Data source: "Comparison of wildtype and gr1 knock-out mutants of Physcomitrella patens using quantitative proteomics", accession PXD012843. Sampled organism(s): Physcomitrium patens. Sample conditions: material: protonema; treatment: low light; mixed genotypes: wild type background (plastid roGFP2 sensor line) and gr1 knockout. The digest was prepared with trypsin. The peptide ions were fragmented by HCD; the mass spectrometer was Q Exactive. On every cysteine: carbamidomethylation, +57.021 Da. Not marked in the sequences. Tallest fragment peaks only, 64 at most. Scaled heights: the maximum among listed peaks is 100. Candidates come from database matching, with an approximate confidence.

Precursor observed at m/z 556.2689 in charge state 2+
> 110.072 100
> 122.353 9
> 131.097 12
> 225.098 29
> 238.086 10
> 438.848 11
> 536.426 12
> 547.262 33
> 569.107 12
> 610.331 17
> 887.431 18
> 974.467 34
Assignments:
y6: 610.331
y9: 887.431
y10: 974.467
b2: 225.098
prec-H2O 2+: 547.262
Imm-H: 110.072
Rank 1: HSGGYPPSGPR 90%
Formula: C48H70N16O15; Monoisotopic mass: 1110.5207 Da; Precursor mass error: +2.3 ppm; Source protein: Uncharacterized protein (LOC112280399, A0A7I4DE27); Residues: 80-90; Organism: Physcomitrium patens